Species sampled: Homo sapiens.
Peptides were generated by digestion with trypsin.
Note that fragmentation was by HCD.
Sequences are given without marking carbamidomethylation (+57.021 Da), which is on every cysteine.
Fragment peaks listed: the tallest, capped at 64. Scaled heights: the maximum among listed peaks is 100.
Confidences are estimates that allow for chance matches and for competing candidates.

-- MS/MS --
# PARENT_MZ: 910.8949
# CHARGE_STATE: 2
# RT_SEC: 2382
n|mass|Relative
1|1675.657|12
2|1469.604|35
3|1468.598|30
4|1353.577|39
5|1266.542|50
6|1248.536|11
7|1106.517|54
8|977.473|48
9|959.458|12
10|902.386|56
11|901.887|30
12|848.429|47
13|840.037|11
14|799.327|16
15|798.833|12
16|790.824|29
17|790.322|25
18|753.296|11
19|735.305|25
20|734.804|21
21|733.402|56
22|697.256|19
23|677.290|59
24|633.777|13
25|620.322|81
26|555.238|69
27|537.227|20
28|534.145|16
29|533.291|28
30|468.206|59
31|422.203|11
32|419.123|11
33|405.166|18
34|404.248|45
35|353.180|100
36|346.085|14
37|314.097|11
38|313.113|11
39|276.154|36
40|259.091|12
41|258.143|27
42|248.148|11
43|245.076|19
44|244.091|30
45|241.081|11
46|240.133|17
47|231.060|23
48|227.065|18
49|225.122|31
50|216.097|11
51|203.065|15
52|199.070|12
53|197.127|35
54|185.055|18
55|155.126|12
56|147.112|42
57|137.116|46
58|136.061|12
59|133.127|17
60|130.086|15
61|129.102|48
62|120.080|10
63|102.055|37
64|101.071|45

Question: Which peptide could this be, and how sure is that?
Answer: [Gln->pyro-Glu]-QLQDSCEEDLSEKEK, probability 0.99

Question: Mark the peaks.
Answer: 147.112 (y1 +K), 276.154 (y2 +E), 404.248 (y3 +K), 533.291 (y4 +E), 620.322 (y5 +S), 733.402 (y6 +L), 848.429 (y7 +D), 977.473 (y8 +E), 1106.517 (y9 +E), 1266.542 (y10 +C), 633.777 (y10^2+), 1353.577 (y11 +S), 677.290 (y11^2+), 1468.598 (y12 +D), 734.804 (y12^2+), 798.833 (y13^2+ +Q), 225.122 (b2 +[Gln->pyro-Glu]-QL), 353.180 (b3 +Q), 468.206 (b4 +D), 555.238 (b5 +S), 129.102 (y1-H2O), 130.086 (y1-NH3), 258.143 (y2-H2O), 959.458 (y8-H2O), 1248.536 (y10-H2O), 790.322 (y13-NH3^2+), 537.227 (b5-H2O), 697.256 (b6-H2O), 197.127 (a2), 901.887 (precursor-H2O^2+), 902.386 (precursor-NH3^2+), 185.055 (DS-H2O internal), 203.065 (DS internal), 216.097 (QD-CO internal), 227.065 (ED-H2O internal), 241.081 (EE-H2O internal), 244.091 (QD internal), 245.076 (ED internal), 259.091 (EE internal), 419.123 (CEE internal), 534.145 (CEED internal), 101.071 (imm(Q)), 102.055 (imm(E)), 735.305 (y12^2+ 13C), 790.824 (y13-NH3^2+ 13C), 1469.604 (y12 13C)

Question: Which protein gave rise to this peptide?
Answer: Coiled-coil domain-containing protein 85C (CCDC85C, A6NKD9), residues 368 to 382.